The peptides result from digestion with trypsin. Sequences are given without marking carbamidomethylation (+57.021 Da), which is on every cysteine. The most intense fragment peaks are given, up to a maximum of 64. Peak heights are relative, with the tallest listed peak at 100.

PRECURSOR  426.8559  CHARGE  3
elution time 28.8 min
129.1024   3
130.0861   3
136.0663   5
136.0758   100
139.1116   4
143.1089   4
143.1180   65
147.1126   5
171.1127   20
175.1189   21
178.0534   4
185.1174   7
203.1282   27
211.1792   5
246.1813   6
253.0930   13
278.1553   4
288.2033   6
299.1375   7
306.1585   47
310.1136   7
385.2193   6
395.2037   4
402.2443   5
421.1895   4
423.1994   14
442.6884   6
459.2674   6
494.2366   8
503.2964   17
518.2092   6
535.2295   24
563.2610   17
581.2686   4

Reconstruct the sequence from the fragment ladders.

Precursor: m/z 426.8559; charge: 3+; neutral mass: 1277.546 Da.

The y ions, taken from the C-terminus, build up from water plus a proton (19.018):
y1 175.1189: +156.1011 = R
y2 306.1585: +131.0396 = M
y3 421.1895: +115.0310 = D
y4 535.2295: +114.0400 = N
From the last y ion up to MH+: 743.32 = a gap, left open

Beginning at a proton (1.007), read the b ions from the N-terminus:
b2 253.0930: +252.0857 = a gap that may be D + H (this step gives no order)
b3 310.1136: +57.0206 = G
b4 423.1994: +113.0858 = L/I
b5 494.2366: +71.0372 = A
b6 581.2686: +87.0320 = S

Given the precursor mass, the b ion at 581.2686 and the y ion at 535.2295 break bonds that are 163.06 apart: Y

These steps get as far as [252.0857]GLASYNDMR, leaving the gaps open. Each L may be isoleucine.

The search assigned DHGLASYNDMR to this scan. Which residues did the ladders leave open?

- DH: calculated 252.086, observed 252.0857
Its calculated mass is 1277.546 Da, and the precursor gives 1277.546.

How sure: firm
Peak labels: immonium Y (136.0758), internal-GL-CO (143.1180), internal-GL (171.1127), y1 (175.1189), b2 (253.0930), y2 (306.1585), b3 (310.1136), a4 (395.2037), y3 (421.1895), b4 (423.1994), b5 (494.2366), y4 (535.2295), b6-H2O (563.2610), b6 (581.2686)